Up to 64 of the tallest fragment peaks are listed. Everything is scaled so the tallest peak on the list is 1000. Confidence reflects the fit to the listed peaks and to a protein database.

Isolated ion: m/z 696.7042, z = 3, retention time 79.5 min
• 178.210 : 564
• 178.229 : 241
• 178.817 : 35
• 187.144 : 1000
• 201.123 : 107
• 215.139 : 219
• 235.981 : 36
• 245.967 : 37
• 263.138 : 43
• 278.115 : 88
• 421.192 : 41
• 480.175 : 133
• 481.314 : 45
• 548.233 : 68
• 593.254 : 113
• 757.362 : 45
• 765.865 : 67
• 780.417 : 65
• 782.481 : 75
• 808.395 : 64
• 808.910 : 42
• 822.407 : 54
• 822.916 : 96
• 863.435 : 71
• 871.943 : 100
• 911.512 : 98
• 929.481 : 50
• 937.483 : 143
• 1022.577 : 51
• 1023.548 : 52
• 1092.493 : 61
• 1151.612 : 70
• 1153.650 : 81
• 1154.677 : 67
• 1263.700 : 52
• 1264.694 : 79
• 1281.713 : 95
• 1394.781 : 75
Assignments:
y4 481.314
y7 782.481
y8 911.512
y9 1153.650
y10 1281.713
y11 1394.781
y15 2+ 937.483
b2 215.139
b15 2+ 929.481
y10-H2O 1263.700
y10-NH3 1264.694
a2 187.144
int. LS 201.123
int. YN 278.115
int. SDYN 480.175
First choice: TLSDYNIQK(+114.04)ESTLHLVL (prob. 0.99)
Molecular formula: C92H150N24O31
Explained intensity: 53%
Bond coverage: 8 of 16
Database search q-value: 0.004
Measured neutral mass: 2087.091 Da
Cleavage: one end was not made by the enzyme
Stretches of unproven order: T1-L2, S3-N6, S11-L13, H14-L15, V16-L17

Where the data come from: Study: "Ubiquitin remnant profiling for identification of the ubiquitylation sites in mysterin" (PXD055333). The sample derives from Homo sapiens. The proteins had been digested by trypsin. Precursors were fragmented using HCD; instrument: Orbitrap Fusion Lumos.